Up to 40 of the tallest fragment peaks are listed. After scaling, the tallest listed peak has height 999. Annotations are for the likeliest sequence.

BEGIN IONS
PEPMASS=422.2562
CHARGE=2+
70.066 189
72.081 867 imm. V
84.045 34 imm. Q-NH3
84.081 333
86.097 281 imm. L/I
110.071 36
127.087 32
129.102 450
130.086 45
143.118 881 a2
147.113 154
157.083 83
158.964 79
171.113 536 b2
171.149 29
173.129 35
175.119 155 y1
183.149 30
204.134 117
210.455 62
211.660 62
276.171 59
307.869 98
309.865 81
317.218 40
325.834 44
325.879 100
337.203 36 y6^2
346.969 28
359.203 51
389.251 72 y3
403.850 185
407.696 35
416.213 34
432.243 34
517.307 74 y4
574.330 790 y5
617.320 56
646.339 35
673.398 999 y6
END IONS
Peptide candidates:
  AVVGQTLR (0.99)
Modified residues: none
Intensity explained: 64%
Bonds covered: 5 of 7
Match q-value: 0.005
Organism: Nitrososphaera viennensis
Measured neutral mass: 842.498 Da

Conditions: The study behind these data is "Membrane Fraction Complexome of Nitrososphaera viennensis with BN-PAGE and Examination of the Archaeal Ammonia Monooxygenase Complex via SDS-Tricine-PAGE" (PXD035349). The sample derives from Nitrososphaera viennensis EN76. Cleavage enzyme: trypsin. MS/MS acquired on Q Exactive HF. Multiply charged fragments may be listed at their singly charged m/z, since the data were charge-deconvoluted.